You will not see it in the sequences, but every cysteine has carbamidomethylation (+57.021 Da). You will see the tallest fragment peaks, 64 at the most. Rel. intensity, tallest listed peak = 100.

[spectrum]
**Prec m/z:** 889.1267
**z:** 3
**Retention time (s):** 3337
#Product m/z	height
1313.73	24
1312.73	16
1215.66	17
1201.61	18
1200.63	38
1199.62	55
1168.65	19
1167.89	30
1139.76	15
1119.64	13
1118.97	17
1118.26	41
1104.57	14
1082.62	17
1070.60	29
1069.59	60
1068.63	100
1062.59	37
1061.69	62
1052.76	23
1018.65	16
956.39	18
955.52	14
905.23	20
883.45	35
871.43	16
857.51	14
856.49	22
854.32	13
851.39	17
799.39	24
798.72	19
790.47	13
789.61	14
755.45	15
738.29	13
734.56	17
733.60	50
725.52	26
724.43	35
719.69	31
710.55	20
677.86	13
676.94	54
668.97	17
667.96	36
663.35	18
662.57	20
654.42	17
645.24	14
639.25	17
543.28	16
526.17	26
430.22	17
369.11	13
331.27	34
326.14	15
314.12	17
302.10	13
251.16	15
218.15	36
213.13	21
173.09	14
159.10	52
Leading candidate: EAWDKDKTQIHIMPDTPDIVLAK with an M+1 precursor
ID confidence: highly likely, 85%
Mods: none
Calculated mass: 2663.3629 Da
Bond coverage: 10 of 22
Organism: Homo sapiens
Precursor neutral mass: 2664.358 Da (M+1 peak)
Matched peaks: y2+ at 218.15, y3+ at 331.27, y4+ at 430.22, y7+ at 755.45, y8+ at 856.49, y10+ at 1068.63, y11+ at 1199.62, y12+ at 1312.73, y20++ at 1139.76, b11++ at 676.94, b12++ at 733.60, b13++ at 799.39, b15++ at 905.23, b16++ at 955.52, b18++ at 1061.69, b19++ at 1118.26, b20++ at 1167.89, b8-H2O+ at 956.39, b11-H2O++ at 667.96, b12-H2O++ at 724.43, a2+ at 173.09, W immonium at 159.10, y8+ M+1 at 857.51, y10+ M+1 at 1069.59, y11+ M+1 at 1200.63

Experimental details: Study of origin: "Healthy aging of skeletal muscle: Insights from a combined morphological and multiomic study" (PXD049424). The specimen is from Homo sapiens. Cryosections lysed in SDS buffer with sonication, reduced (TCEP), alkylated (IAA), S-Trap trypsin digestion; nano-LC C18 120 min gradient, DIA acquisition on Orbitrap with iRT standards; MaxQuant library-based LFQ. Sample conditions: material: skeletal muscle biopsy; clinical group: healthy (no neuromuscular disorder); extract: whole tissue protein lysate, tryptic digest. For digestion, trypsin was used. Instrument = Orbitrap Fusion Lumos; fragmentation = HCD. Fragment masses are of low resolution, good to about 0.5 m/z.